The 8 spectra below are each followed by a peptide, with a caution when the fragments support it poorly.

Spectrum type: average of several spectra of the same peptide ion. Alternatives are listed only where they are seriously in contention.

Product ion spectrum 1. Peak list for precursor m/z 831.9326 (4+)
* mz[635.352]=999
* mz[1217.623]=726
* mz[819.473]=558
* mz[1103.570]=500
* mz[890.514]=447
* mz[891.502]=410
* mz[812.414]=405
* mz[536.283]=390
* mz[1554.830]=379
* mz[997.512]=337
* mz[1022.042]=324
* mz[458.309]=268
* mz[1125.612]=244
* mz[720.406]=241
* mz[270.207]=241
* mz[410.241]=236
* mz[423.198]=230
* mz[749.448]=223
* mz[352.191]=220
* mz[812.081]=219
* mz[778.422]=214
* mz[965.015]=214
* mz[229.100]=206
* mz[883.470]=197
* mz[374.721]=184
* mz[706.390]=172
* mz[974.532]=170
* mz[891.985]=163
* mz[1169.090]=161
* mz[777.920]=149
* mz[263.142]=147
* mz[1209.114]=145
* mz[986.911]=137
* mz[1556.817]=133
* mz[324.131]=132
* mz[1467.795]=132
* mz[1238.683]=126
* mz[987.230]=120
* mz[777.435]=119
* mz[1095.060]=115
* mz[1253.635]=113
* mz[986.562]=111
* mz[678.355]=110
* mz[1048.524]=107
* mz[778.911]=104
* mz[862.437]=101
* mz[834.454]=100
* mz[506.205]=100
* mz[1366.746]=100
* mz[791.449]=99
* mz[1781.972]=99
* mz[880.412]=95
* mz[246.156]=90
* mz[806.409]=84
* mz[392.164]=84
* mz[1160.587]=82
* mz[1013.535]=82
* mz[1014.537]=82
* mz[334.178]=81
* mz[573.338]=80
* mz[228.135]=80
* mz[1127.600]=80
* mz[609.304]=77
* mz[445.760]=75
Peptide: AHDVIVIAAPMYN[+0.9840]FNISTQLKNYFDLVAR (95%)
Modifications: deamidation on N13
Protein: FMN-dependent NADH:quinone oxidoreductase (azoR, P41407)
Taxon: Escherichia coli
Fragment matches:
int. NI 228.135
int. PM 229.100
y2+ 246.156
b3+ 324.131
y6-NH3++ 352.191
b7++ 374.721
int. PMY 392.164
b8++ 410.241
b4+ 423.198
b9++ 445.760
y4+ 458.309
b5+ 536.283
y5+ 573.338
b6+ 635.352
y6+ 720.406
y13++ 777.920
y13++ 13C 778.422
y13++ 13C2 778.911
y20+++ 812.414
b8+ 819.473
y14++ 834.454
y7+ 883.470
b9+ 890.514
y16++ 965.015
y8+ 997.512
y17-H2O++ 1013.535
y18-H2O++ 1095.060
y9+ 1125.612
y19-H2O++ 1160.587
y20-H2O++ 1209.114
y10+ 1238.683
y21++ 1253.635
y11+ 1366.746
y12+ 1467.795
y13+ 1554.830
y15+ 1781.972

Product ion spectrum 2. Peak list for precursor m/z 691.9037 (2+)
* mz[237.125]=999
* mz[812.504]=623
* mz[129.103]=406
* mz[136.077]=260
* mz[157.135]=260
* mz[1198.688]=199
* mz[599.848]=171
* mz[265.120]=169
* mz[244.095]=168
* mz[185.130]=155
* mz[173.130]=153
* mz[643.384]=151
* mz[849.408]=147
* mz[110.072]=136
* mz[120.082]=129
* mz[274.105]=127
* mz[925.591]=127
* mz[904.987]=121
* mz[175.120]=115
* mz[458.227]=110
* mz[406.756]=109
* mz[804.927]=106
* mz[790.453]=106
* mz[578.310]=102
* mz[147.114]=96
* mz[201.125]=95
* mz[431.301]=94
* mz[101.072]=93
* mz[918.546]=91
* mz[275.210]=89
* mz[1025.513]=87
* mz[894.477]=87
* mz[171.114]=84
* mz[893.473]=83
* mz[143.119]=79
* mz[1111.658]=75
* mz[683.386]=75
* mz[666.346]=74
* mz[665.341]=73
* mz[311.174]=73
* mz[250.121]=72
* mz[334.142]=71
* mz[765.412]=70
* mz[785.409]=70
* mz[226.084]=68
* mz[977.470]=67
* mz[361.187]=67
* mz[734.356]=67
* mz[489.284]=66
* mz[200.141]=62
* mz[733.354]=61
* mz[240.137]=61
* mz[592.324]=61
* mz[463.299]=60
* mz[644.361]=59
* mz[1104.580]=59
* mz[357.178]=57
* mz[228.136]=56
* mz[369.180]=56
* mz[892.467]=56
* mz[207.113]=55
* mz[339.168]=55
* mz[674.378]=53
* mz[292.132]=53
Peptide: ALSGELPLLKGER (99%)
Modifications: none
Fragment matches:
a2+ 157.135
y1+ 175.120
b2+ 185.130
int. SGE 274.105
b4-H2O+ 311.174
y3+ 361.187
y7++ 406.756
b5+ 458.227
y8++ 463.299
y4+ 489.284
y11++ 599.848
y7+ 812.504
y8+ 925.591
y10+ 1111.658
y11+ 1198.688

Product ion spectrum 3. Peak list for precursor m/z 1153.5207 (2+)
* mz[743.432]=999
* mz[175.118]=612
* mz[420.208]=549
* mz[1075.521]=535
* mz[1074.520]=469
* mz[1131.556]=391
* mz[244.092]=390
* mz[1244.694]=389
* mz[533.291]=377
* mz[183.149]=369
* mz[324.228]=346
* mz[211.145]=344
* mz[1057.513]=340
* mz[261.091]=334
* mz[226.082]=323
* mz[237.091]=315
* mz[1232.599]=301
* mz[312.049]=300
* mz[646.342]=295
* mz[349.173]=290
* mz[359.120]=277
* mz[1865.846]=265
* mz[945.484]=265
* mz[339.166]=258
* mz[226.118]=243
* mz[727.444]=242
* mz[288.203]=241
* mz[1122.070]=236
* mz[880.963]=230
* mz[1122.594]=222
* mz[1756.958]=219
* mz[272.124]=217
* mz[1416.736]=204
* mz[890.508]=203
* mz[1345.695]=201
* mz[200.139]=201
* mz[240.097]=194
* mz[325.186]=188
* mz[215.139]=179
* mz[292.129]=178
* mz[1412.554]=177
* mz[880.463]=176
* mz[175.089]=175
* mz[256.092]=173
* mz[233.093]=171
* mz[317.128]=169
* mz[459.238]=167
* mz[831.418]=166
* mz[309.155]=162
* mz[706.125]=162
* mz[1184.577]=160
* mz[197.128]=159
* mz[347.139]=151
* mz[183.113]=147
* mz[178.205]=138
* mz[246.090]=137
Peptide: AMNEDEAEALTGESDPLLASDK (99%)
Modifications: none
Protein: Guanosine-inosine kinase (gsk, P0AEW6)
Taxon: Escherichia coli
Fragment matches:
a2+ 175.089
int. AEA 272.124
b3+ 317.128
int. PLL 324.228
y3+ 349.173
int. NED 359.120
y4+ 420.208
y5+ 533.291
y7+ 743.432
y9+ 945.484
y10-NH3+ 1057.513
y10+ 1074.520
y10+ 13C 1075.521
y11+ 1131.556
y12+ 1232.599
y13+ 1345.695
y14+ 1416.736

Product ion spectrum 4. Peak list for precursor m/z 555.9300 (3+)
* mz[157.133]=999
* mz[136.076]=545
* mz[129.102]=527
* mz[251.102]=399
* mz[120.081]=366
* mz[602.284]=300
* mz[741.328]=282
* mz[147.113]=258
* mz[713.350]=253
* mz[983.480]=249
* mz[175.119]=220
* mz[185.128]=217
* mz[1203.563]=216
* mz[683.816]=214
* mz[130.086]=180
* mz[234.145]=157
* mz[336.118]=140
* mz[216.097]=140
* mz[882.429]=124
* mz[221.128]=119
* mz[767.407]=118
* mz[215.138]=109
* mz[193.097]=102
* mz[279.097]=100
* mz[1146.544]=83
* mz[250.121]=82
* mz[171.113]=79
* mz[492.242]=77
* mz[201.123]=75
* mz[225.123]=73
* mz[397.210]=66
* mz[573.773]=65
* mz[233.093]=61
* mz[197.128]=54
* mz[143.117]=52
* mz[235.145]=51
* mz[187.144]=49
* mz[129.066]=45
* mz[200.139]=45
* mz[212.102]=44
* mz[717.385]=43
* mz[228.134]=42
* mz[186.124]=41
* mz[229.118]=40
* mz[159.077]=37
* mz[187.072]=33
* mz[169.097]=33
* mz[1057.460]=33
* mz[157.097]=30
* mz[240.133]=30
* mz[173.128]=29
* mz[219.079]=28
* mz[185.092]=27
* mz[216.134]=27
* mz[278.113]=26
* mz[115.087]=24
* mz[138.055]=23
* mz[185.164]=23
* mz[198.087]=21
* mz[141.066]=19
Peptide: AIN[+0.9840]YGYTDDRVYSK (99%)
Modifications: deamidation on N3
Protein: Fructose-bisphosphate aldolase class 1 (fbaB, P0A991)
Taxon: Escherichia coli
Fragment matches:
y1-H2O+ 129.102
y1-NH3+ 130.086
imm. Y 136.076
y1+ 147.113
a2+ 157.133
b2+ 185.128
int. IN[+0.9840]-CO 201.123
y2-H2O+ 216.134
int. IN[+0.9840] 229.118
int. YS-H2O 233.093
y2+ 234.145
y2+ 13C 235.145
int. YS 251.102
int. N[+0.9840]Y 279.097
int. N[+0.9840]YG 336.118
y3+ 397.210
y8++ 492.242
y9++ 573.773
y10++ 602.284
y11++ 683.816
y12++ 741.328
y6+ 767.407
y7+ 882.429
y8+ 983.480
y9+ 1146.544
y10+ 1203.563

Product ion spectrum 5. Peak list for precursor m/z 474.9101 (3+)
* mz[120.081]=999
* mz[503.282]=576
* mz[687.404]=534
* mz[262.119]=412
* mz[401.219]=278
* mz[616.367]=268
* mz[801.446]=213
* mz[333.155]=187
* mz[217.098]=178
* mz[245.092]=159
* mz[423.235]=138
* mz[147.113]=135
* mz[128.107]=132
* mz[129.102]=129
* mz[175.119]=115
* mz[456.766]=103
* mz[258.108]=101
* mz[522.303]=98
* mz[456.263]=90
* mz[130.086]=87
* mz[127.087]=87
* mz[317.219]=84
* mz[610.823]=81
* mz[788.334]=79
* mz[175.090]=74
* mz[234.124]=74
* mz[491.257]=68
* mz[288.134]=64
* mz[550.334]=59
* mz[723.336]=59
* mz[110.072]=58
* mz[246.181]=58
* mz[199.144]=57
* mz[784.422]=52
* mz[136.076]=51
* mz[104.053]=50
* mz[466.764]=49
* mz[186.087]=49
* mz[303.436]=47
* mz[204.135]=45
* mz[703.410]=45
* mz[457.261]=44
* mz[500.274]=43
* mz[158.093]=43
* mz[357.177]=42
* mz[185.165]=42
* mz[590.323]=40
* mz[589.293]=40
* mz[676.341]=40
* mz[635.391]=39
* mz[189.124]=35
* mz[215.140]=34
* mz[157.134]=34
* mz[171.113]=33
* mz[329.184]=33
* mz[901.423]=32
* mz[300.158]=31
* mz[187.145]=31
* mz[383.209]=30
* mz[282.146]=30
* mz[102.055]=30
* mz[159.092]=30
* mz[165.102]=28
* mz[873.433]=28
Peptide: AMERDGQLVFTR (99%)
Modifications: none
Protein: Ribonuclease R (rnr, P21499)
Taxon: Escherichia coli
Fragment matches:
imm. E 102.055
imm. M 104.053
imm. F 120.081
y1-NH3+ 158.093
a2+ 175.090
y1+ 175.119
y3+ 423.235
y4+ 522.303
y10++ 610.823
y5+ 635.391
y11++ 676.341
b7+ 788.334
a8+ 873.433
b8+ 901.423

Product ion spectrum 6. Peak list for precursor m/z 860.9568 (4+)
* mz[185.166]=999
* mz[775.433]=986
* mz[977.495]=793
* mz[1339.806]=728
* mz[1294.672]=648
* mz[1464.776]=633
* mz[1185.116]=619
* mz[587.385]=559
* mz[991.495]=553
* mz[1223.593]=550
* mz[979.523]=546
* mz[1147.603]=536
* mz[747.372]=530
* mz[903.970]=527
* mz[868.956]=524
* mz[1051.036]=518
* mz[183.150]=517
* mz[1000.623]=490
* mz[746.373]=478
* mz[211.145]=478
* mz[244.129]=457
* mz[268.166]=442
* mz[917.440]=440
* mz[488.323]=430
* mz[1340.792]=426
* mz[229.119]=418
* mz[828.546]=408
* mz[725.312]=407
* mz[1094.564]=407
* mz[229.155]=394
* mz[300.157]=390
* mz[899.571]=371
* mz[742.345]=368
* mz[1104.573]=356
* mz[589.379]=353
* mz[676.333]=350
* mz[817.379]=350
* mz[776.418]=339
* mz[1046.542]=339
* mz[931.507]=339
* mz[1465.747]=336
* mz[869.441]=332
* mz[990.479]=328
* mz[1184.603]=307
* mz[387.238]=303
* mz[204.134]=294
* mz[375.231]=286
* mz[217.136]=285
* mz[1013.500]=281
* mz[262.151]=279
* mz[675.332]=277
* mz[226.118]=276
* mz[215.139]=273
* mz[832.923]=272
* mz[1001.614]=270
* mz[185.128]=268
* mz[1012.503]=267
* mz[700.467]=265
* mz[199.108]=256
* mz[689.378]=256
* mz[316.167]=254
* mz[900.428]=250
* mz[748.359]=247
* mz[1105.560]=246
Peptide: ALMM[+15.9949]EPQVLLFDEPTAALDPEITAQIVSIIR (80%); else ALM[+15.9949]MEPQVLLFDEPTAALDPEITAQIVSIIR (10%)
Protein: Arginine transport ATP-binding protein ArtP (artP, P0AAF6)
Taxon: Escherichia coli
Fragment matches (top candidate):
b2+ 185.128
int. TAA-H2O 226.118
int. TAA 244.129
int. ALD 300.157
b3+ 316.167
y4+ 488.323
y5+ 587.385
y6+ 700.467
y14-H2O++ 775.433
b7+ 817.379
y7+ 828.546
y8+ 899.571
y9+ 1000.623
y9+ 13C 1001.614
b9-NH3+ 1012.503
b9-NH3+ 13C 1013.500
precursor+++ 1147.603
y12+ 1339.806
y12+ 13C 1340.792

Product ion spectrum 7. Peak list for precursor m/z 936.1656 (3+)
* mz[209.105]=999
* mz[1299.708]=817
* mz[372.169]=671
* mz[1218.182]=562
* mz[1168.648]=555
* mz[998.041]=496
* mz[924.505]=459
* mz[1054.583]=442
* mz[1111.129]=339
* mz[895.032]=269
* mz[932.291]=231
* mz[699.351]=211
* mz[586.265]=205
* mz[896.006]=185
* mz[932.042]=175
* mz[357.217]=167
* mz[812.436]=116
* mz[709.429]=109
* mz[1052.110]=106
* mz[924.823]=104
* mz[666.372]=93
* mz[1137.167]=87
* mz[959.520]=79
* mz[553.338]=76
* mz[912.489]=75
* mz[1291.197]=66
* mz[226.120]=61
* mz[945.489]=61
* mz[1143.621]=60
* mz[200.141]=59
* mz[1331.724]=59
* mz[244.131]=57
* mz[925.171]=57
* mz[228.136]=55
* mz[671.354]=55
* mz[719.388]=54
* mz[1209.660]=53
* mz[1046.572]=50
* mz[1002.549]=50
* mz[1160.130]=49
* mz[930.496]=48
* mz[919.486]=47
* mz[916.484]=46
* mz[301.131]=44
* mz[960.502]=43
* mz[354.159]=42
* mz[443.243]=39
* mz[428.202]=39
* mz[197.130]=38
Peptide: AHYVDIIFGPQTLHRLPEMINSVR (90%)
Modifications: none
Protein: tRNA-2-methylthio-N(6)-dimethylallyladenosine synthase (miaB, P0AEI1)
Taxon: Escherichia coli
Fragment matches:
int. IN-CO 200.141
b2+ 209.105
int. PQ 226.120
int. IN 228.136
int. HY 301.131
b3-H2O+ 354.159
b3+ 372.169
b5+ 586.265
a6+ 671.354
b6+ 699.351
y6+ 719.388
b7+ 812.436
y23+++ 912.489
y16++ 924.505
precursor-NH3+++ 930.496
y8+ 945.489
y17++ 998.041
y18++ 1054.583
y19++ 1111.129
y20-NH3++ 1160.130
y20++ 1168.648
y21-NH3++ 1209.660
y21++ 1218.182
y22-NH3++ 1291.197
y22++ 1299.708

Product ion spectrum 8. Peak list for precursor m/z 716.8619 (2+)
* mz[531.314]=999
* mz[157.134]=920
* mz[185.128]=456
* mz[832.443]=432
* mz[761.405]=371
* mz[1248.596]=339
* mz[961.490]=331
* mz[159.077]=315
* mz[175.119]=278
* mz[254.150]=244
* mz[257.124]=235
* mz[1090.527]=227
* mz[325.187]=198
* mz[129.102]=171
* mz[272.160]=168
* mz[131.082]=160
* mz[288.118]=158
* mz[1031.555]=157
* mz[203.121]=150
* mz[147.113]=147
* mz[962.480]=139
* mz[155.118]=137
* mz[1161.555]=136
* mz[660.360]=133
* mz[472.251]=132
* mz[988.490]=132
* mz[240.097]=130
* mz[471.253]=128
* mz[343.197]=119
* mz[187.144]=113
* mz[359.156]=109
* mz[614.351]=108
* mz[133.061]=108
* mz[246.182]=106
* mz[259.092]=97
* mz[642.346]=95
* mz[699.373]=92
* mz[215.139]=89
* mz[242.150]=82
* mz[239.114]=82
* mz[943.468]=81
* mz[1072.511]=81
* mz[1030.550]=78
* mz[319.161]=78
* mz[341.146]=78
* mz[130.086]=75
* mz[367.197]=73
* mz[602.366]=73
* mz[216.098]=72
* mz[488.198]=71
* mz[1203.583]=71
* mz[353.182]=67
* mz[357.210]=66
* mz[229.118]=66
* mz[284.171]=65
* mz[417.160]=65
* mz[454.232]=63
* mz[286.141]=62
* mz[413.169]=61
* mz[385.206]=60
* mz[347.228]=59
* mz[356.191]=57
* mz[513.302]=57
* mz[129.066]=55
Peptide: AISAEEATEPSTVK (99%)
Modifications: none
Fragment matches:
y1-H2O+ 129.102
y1-NH3+ 130.086
int. SA-CO 131.082
y1+ 147.113
a2+ 157.134
int. SA 159.077
b2+ 185.128
y2+ 246.182
b3-H2O+ 254.150
int. EE 259.092
b3+ 272.160
int. PST 286.141
int. SAE 288.118
b4-H2O+ 325.187
b4+ 343.197
y3+ 347.228
int. PSTV 385.206
int. SAEE 417.160
b5-H2O+ 454.232
y5-H2O+ 513.302
y5+ 531.314
y6-H2O+ 642.346
y6+ 660.360
y7+ 761.405
y8+ 832.443
y9-H2O+ 943.468
y9+ 961.490
y9+ 13C 962.480
y10-H2O+ 1072.511
y10+ 1090.527
y11+ 1161.555
y12+ 1248.596

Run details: The sample was sourced from Escherichia coli. Precursor fragmentation: HCD.